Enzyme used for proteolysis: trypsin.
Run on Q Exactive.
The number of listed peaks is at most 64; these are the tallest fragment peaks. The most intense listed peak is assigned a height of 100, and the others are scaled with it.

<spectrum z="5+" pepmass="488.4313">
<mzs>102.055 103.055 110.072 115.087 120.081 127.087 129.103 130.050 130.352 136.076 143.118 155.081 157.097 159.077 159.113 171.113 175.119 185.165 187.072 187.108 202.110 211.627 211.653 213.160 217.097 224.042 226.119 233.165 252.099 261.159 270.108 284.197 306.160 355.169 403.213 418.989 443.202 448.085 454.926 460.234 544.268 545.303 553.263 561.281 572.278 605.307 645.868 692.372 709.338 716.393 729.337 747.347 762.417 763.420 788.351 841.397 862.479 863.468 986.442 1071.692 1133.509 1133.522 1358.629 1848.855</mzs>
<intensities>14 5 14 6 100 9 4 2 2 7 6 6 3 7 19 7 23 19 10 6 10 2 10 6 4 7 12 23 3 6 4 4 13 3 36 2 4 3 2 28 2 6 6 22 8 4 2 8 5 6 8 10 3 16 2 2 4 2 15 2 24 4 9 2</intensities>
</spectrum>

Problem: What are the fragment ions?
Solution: {"y(1) +R": 175.12, "y(2) +M": 306.16, "y(3) +P": 403.21, "y(3)^2+": 202.11, "y(4) +G": 460.23, "y(5) +T": 561.28, "y(7) +GE": 747.35, "b(4)": 572.28, "b(5) +H": 709.34, "b(5)^2+": 355.17, "b(7) +YN": 986.44, "b(8) +F": 1133.51, "b(10) +PQ": 1358.63, "y(7)-H2O": 729.34, "y(16)-H2O": 1848.86, "b(12)-NH3^2+": 788.35, "GP-CO internal": 127.09, "VG-CO internal": 129.10, "GP internal": 155.08, "VG internal": 157.10, "TG internal": 159.08, "SV-CO internal": 159.11, "GE internal": 187.07, "SV internal": 187.11, "PQ internal": 226.12, "Imm-E": 102.06, "Imm-H": 110.07, "Imm-F": 120.08, "Imm-Y": 136.08}

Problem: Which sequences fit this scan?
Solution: RFMHHYNFPQFSVGETGPMR
Reliability: very strong
Other contenders: none

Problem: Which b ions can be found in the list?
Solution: b4, b5, b7, b8 and b10.

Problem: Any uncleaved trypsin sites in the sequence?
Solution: The enzyme failed to cut after R1, giving a count of 1.

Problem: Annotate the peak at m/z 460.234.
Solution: m/z 460.234 corresponds to y(4), i.e. the last 4 residues (GPMR), charge 1+.